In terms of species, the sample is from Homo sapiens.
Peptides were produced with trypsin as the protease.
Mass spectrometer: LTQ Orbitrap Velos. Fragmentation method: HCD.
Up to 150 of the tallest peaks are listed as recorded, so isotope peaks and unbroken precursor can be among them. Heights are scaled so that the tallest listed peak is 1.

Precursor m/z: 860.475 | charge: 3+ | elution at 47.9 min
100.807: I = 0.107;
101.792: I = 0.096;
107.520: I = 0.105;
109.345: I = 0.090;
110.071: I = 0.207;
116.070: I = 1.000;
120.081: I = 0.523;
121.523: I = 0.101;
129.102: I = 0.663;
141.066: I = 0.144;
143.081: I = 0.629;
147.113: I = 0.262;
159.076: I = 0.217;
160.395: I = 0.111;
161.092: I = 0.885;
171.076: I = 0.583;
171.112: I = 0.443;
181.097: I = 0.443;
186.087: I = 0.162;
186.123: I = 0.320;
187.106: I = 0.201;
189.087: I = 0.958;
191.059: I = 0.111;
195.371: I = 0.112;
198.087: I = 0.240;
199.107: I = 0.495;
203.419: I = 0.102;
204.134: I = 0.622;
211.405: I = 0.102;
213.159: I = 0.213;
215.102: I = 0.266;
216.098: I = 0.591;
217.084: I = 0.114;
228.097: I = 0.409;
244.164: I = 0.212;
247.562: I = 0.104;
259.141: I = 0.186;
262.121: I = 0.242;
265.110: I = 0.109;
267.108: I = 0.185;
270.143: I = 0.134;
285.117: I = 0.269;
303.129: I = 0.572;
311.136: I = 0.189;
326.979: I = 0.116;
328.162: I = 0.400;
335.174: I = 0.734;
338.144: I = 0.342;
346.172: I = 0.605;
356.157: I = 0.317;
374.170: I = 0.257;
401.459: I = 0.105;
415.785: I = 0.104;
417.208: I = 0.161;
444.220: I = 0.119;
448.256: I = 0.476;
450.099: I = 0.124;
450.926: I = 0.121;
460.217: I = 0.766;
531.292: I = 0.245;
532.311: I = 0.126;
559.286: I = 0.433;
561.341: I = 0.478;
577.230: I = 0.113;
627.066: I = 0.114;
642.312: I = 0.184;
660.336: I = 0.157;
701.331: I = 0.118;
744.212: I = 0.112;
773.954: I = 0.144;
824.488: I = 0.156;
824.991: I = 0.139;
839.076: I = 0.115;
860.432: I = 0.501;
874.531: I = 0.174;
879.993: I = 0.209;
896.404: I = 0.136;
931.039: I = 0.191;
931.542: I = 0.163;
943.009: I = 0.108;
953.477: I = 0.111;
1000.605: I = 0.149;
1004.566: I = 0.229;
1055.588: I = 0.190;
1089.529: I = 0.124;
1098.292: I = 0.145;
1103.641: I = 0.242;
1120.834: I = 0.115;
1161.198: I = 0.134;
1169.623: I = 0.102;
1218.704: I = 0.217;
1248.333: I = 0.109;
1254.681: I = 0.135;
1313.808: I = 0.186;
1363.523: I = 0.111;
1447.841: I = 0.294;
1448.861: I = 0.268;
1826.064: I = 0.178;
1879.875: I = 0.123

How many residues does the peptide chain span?
Number of residues: 25.

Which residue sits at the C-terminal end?
K (lysine).

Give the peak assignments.
147.113: y1+; 204.134: y2+; 335.174: y3+; 448.256: y4+; 561.341: y5+; 874.531: y8+; 1218.704: y11+; 1447.841: y13+; 773.954: y14++; 824.488: y15++; 931.039: y17++; 1004.566: y18++; 1103.641: y20++; 189.087: b2+; 303.129: b4+; 374.170: b5+; 129.102: y1-H2O+; 186.123: y2-H2O+; 187.106: y2-NH3+; 171.076: b2-H2O+; 228.097: b3-H2O+; 285.117: b4-H2O+; 356.157: b5-H2O+; 701.331: b8-H2O+; 161.092: a2+; 346.172: a5+; 186.087: int. GGA; 198.087: int. TGG-H2O; 216.098: int. TGG; 270.143: int. APT; 460.217: int. PTFN; 559.286: int. PTFNV; 660.336: int. PTFNVT; 120.081: immonium F; 824.991: y15++ isotope; 931.542: y17++ isotope

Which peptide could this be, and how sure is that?
#1 STGGAPTFNVTVTKTDKTLVLLMGK (0.99)

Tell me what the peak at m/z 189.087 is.
The ion observed at m/z 189.087 is b2+. It represents the first 2 residues (ST), charge 1+.

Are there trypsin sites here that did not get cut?
n = 2; after K14 and K17.

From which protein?
Profilin-1 (PFN1, P07737), residues 92 to 116.

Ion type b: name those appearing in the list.
b2, b4 and b5.